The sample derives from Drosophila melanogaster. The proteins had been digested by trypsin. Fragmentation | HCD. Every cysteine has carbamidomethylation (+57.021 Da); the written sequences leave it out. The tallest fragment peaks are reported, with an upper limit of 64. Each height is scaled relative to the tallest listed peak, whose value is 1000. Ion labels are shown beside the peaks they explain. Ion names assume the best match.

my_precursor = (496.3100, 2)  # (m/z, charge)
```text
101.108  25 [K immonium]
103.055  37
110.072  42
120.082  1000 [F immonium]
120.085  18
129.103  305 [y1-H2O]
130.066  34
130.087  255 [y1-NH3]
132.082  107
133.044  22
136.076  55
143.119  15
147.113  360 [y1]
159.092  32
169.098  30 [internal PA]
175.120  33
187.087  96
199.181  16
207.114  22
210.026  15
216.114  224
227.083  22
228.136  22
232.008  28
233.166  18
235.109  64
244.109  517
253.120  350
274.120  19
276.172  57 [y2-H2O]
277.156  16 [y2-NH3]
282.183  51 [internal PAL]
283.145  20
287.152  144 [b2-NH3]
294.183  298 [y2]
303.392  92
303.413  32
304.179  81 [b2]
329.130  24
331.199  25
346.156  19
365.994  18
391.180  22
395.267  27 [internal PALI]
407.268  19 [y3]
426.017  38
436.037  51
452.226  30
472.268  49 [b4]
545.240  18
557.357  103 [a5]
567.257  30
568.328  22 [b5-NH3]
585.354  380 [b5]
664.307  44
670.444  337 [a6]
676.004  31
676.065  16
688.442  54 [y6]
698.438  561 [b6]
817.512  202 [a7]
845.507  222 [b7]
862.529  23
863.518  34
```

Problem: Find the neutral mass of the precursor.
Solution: By the relation M = (m/z − 1.00728) × 2, M is 990.605 Da.

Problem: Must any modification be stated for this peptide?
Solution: Nope.

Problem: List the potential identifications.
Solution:
1) FRPALIFK (0.99)

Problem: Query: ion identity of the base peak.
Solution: m/z 120.082 is due to F immonium, that is, the immonium ion of phenylalanine.

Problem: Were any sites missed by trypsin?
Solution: None.

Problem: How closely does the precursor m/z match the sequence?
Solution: The error is +4.0 ppm, given a calculated m/z of 496.3080.

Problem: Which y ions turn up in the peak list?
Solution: y1, y2, y3 and y6.